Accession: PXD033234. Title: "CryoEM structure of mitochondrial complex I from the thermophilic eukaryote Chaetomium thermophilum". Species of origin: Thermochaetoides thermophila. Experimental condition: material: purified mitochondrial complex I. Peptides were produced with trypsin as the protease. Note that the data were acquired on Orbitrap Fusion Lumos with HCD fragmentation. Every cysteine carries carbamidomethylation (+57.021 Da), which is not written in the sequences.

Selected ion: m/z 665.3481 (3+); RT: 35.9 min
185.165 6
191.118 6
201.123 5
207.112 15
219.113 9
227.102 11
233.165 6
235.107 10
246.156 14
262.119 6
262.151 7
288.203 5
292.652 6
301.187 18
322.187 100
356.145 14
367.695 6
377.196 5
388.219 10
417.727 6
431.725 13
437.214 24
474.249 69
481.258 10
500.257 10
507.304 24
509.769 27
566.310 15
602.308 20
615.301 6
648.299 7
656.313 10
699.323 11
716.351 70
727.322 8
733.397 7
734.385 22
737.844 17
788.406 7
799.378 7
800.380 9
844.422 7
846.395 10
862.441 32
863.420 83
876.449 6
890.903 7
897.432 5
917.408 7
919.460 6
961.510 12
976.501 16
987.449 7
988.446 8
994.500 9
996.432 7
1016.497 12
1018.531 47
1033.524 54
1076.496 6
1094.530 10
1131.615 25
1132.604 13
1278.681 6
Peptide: KAHGLPEEVGLFNQPMAR
Estimated probability: 0.99
Modified residues: none
Molecular formula: C88H140N26O25S
Monoisotopic mass: 1993.0204 Da
From protein: Uncharacterized protein (CTHT_0002860, G0RZG3)
Protein positions: 206-223
Precursor neutral mass: 1993.022 Da
Ions assigned:
246.16 → y2
377.20 → y3
474.25 → y4
602.31 → y5
716.35 → y6
863.42 → y7
976.50 → y8
1033.52 → y9
507.30 → b5
733.40 → b7
862.44 → b8
431.73 → b8^2
961.51 → b9
481.26 → b9^2
1018.53 → b10
509.77 → b10^2
1131.62 → b11
566.31 → b11^2
1278.68 → b12
699.32 → y6-NH3
846.40 → y7-NH3
1016.50 → y9-NH3
227.10 → internal PE
262.12 → internal FN
356.15 → internal PEE